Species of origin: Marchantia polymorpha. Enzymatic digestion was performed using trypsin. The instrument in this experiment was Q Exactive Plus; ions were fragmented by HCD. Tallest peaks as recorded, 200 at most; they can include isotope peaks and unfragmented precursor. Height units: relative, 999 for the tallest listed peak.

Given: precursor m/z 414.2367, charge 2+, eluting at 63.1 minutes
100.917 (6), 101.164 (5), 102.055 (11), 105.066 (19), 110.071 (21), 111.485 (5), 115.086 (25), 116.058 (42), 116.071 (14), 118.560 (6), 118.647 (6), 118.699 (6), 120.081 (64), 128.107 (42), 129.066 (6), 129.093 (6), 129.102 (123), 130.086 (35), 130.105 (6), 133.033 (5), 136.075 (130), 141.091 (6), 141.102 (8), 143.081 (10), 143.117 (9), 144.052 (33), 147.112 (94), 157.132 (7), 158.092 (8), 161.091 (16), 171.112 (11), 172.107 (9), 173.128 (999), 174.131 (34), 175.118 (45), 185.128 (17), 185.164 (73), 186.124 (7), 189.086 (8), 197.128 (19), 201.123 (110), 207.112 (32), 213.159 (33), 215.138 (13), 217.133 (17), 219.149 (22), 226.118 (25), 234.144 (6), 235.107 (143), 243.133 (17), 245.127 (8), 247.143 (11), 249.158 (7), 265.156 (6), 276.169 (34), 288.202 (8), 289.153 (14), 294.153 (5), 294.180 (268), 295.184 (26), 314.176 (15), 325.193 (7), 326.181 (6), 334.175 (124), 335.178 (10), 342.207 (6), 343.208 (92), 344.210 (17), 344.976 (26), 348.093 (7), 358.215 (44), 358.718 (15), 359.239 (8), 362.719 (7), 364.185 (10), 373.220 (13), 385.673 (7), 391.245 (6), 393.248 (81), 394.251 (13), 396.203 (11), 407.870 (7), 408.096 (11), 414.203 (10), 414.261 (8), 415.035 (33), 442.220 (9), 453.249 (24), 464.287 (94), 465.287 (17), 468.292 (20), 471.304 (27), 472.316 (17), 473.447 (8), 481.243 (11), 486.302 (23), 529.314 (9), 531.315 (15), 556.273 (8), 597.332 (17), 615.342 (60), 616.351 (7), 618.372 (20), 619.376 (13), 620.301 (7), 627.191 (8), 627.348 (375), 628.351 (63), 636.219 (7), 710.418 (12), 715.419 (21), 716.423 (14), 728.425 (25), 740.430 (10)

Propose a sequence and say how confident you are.
SIYAVFK
Conf.: secure

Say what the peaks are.
imm. F: 120.081
y1-H2O: 129.102
y1-NH3: 130.086
y1-H2O isotope: 130.105
imm. Y: 136.075
AV-CO internal: 143.117
y1: 147.112
AV internal: 171.112
a2: 173.128
a2 isotope: 174.131
b2: 201.123
YA-CO internal: 207.112
VF-CO internal: 219.149
YA internal: 235.107
VF internal: 247.143
y2-H2O: 276.169
y2: 294.180
y2 isotope: 295.184
y5(2+): 314.176
YAV internal: 334.175
YAV internal isotope: 335.178
b3: 364.185
y3: 393.248
y3 isotope: 394.251
y4: 464.287
y4 isotope: 465.287
YAVF internal: 481.243
y5: 627.348
y5 isotope: 628.351
y6: 740.430

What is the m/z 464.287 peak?
The peak at m/z 464.287 is the ion y4, which here means the last 4 residues (AVFK), charge 1+.